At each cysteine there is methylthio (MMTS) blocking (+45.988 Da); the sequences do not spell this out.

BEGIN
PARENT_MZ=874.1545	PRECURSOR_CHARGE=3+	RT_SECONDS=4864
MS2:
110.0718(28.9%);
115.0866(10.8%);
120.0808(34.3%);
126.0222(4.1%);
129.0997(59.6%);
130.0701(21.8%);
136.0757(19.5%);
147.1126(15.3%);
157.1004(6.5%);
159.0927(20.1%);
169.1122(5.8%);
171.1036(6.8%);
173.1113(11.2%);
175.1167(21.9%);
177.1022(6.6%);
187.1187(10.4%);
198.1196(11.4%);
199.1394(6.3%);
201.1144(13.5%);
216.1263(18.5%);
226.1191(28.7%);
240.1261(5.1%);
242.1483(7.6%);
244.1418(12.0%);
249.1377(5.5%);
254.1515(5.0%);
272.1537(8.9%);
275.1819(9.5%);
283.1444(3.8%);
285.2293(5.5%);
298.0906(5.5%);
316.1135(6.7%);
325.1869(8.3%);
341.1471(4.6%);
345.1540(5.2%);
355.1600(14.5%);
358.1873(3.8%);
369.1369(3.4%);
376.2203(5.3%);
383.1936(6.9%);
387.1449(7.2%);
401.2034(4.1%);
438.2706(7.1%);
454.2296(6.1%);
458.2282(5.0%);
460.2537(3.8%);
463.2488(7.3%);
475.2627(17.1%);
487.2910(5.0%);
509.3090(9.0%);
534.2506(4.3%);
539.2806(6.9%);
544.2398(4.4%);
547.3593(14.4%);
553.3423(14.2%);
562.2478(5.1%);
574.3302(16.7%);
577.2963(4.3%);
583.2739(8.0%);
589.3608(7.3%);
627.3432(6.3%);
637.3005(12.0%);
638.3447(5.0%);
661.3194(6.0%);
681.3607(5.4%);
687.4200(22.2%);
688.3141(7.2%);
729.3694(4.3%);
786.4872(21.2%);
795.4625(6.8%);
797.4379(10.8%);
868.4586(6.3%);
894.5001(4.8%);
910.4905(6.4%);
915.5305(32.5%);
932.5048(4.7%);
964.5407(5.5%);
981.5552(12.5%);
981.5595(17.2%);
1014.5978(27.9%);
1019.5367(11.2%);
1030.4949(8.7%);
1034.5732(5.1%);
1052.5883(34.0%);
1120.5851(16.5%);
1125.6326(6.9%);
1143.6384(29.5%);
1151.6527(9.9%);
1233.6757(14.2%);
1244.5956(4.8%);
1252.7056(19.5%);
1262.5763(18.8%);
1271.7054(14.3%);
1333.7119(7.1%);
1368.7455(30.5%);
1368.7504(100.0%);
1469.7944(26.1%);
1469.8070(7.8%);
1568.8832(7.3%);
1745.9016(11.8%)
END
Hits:
  WASKPGGLLAAVTPQEVEVLVGKDR | 99%
Modifications: none
Elemental formula: C118H194N32O35
Monoisotopic mass: 2619.4384 Da
Matched intensity: 44%
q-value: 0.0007
Neutral mass: 2619.442 Da
Specificity: one end was not made by the enzyme
Peak assignments:
159.0927 W immonium
175.1167 y1
201.1144 y3-NH3^2+
242.1483 int(AAV)
325.1869 int(PGGL)
345.1540 b3
355.1600 int(PQE)
438.2706 int(PGGLL)
454.2296 int(PQEV)
458.2282 y4-NH3
475.2627 y4
509.3090 int(PGGLLA)
574.3302 y5
583.2739 int(PQEVE)
627.3432 y11-H2O^2+
687.4200 y6
786.4872 y7
797.4379 b8
915.5305 y8
964.5407 b10-NH3
981.5552 b10
1014.5978 y9
1034.5732 b11-H2O
1052.5883 b11
1125.6326 y10-H2O
1143.6384 y10
1151.6527 b12
1252.7056 b13
1271.7054 y11
1368.7504 y12
1469.7944 y13
1568.8832 y14

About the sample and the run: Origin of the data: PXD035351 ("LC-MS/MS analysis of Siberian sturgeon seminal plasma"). The sample is from Acipenser baerii. Seminal plasma by double centrifugation, 3 kDa concentration; TCEP reduction, MMTS alkylation, trypsin digestion, HLB desalting; Evosep One with C18 column, Orbitrap Exploris 480 DDA HCD, four MS1 ranges (350-600, 600-800, 800-1400, 350-1400 m/z). Protease: trypsin. Spectra were acquired on Orbitrap Exploris 480.